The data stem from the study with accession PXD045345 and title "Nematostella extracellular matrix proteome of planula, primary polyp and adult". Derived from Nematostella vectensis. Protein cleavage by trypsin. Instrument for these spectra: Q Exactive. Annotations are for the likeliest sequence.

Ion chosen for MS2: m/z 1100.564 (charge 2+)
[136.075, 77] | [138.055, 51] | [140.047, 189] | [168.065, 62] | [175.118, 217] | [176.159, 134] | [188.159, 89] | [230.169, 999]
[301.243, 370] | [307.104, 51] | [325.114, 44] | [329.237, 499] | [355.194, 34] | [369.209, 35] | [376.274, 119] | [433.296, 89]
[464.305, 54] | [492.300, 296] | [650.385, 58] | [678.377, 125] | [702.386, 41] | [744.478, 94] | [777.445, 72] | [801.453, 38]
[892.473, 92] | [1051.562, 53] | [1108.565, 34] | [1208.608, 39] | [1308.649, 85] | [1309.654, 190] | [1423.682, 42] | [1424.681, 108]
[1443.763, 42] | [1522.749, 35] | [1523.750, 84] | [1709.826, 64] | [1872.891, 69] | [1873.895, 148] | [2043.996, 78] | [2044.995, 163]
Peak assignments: y1 = 175.12, y6 = 702.39, y7 = 801.45, y11 = 1308.65, y12 = 1423.68, y13 = 1522.75, b1 = 329.24, b2 = 492.30, b3 = 678.38, b4 = 777.45, b5 = 892.47, a1 = 301.24, a2 = 464.31, a3 = 650.39, imm Y = 136.08, intact tag = 230.17
Peptide: (tmt)-VYWVDTNYEVQQATVR
Estimated confidence: 99%
Also possible: -
Elemental formula: C97[13C]4H151N24[15N]O30; Theoretical neutral mass: 2199.1163 Da; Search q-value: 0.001; Taxon: Nematostella vectensis; Residues whose order the peaks leave open: T6-E9, Q11-V15